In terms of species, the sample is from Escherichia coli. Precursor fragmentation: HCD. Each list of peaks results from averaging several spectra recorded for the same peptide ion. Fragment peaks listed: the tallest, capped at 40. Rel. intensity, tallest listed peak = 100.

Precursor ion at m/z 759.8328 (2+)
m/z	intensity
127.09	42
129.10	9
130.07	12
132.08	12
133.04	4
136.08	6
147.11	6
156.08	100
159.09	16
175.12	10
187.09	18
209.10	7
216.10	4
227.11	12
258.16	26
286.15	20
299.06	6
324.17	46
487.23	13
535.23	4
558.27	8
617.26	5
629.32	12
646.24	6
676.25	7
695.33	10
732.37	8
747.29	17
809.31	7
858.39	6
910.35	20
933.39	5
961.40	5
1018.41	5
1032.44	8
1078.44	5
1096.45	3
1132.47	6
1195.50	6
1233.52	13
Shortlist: {"VWTNC(+57.02)YHAYPAH": 0.99}
Modifications: carbamidomethylation on C5
Formula: C70H91N19O18S
Monoisotopic mass: 1517.6510 Da
Bonds covered: 9 of 11
Protein match: Aldehyde dehydrogenase B (aldB, P37685)
Location: 460-471
Taxon: Escherichia coli
Order taken from the database: V1-W2, N4-C5
Annotation: imm C(cam) (133.04) | imm Y (136.08) | y1 (156.08) | imm W (159.09) | y2-H2O (209.10) | int(TN) (216.10) | y2 (227.11) | a2 (258.16) | b2 (286.15) | y3 (324.17) | y4 (487.23) | int(YHAY) (535.23) | y5 (558.27) | y10^2 (617.26) | y6 (695.33) | y7 (858.39) | b7 (961.40) | b8 (1032.44) | y9 (1132.47) | b9 (1195.50) | y10 (1233.52)